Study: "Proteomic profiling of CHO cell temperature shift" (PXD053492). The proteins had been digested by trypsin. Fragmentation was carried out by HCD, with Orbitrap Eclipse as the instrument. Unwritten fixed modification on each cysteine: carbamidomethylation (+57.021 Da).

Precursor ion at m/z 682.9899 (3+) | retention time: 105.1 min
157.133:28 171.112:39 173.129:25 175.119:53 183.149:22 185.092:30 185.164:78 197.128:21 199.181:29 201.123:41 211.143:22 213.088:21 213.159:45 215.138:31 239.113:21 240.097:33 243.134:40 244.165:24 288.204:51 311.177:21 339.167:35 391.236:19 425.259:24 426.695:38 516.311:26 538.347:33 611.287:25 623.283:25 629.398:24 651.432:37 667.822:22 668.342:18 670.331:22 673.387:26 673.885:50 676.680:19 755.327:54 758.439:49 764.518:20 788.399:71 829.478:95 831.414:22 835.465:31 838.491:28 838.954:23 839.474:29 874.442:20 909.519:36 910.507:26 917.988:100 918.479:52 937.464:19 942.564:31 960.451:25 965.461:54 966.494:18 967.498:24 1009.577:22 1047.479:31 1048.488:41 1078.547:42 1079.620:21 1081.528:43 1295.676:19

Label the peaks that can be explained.
175.119: y1 +R; 288.204: y2 +I; 425.259: y3 +H; 538.347: y4 +L; 651.432: y5 +L; 764.518: y6 +L; 1079.620: y9 +DAE; 1295.676: y11 +SE; 874.442: y15^2; 213.088: b2 +DP; 185.092: a2

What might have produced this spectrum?
DPSSDSYSEDAELLLHIR 0.99

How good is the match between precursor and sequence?
Theory gives m/z 682.9920; the error is then -3.1 ppm.

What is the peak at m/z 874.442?
m/z 874.442 = y15^2; the last 15 residues (SDSYSEDAELLLHIR), charge 2+.